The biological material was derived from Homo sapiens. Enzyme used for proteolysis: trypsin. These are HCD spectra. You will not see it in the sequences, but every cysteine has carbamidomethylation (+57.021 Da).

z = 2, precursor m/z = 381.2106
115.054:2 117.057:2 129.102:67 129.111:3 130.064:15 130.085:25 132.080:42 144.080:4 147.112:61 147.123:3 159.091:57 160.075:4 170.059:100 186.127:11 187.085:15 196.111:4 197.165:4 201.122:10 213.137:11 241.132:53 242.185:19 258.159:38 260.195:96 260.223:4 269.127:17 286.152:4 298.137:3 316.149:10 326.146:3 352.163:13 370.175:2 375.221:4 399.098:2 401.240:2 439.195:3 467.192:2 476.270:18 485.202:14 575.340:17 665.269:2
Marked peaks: y1 +K at 147.11 | y2 +L at 260.20 | y3 +D at 375.22 | y4 +T at 476.27 | y5 +V at 575.34 | b2 +WV at 286.15 | y1-H2O at 129.10 | y1-NH3 at 130.09 | y2-H2O at 242.19 | a2 at 258.16 | internal VT at 201.12 | internal VTD-H2O at 298.14 | internal VTD at 316.15 | imm(W) at 159.09
Possible identities:
  WVTDLK, probability 99%
Calculated monoisotopic mass: 760.4119 Da
Precursor mass error: -6.9 ppm
Share of listed intensity explained: 56%
Bond coverage: 5 of 5
Taxon: Homo sapiens
Neutral mass: 760.407 Da